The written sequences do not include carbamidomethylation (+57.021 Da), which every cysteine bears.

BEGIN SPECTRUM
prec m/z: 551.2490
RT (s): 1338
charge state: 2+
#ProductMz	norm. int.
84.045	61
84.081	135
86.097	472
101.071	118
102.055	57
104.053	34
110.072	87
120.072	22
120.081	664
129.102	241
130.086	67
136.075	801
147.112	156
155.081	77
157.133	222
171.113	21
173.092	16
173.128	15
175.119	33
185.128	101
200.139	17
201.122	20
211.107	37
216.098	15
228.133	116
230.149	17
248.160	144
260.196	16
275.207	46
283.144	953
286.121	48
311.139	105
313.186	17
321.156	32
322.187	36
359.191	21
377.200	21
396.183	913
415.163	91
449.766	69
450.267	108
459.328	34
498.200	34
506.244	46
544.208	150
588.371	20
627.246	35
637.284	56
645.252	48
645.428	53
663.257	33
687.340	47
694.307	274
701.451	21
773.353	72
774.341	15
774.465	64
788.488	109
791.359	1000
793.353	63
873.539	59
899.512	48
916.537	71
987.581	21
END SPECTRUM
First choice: FYPGMEETK
ID confidence: 0.99
Alternative assignments: none close
Modified residues: none | Theoretical neutral mass: 1100.4848 Da | Precursor mass error: -1.3 ppm | Cleavages seen: 7 of 8 | Protein: Tripeptidyl-peptidase 2 (NEZAVI_LOCUS9684, A0A9P0HEE7) | Observed mass: 1100.483 Da | Order taken from the database: F1-Y2
Ions assigned: 147.11 = y1+; 248.16 = y2+; 377.20 = y3+; 506.24 = y4+; 637.28 = y5+; 694.31 = y6+; 791.36 = y7+; 396.18 = y7++; 311.14 = b2+; 129.10 = y1-H2O+; 130.09 = y1-NH3+; 230.15 = y2-H2O+; 359.19 = y3-H2O+; 773.35 = y7-H2O+; 283.14 = a2+; 155.08 = int. PG; 286.12 = int. PGM; 415.16 = int. PGME; 544.21 = int. PGMEE; 645.25 = int. PGMEET; 84.05 = E-H2O immonium; 84.08 = K-NH3 immonium; 102.06 = E immonium; 104.05 = M immonium; 120.08 = F immonium; 136.08 = Y immonium

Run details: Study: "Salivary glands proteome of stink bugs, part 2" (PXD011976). Material from Nezara viridula was analysed. Protease used: trypsin. Instrument for these spectra: Q Exactive Plus.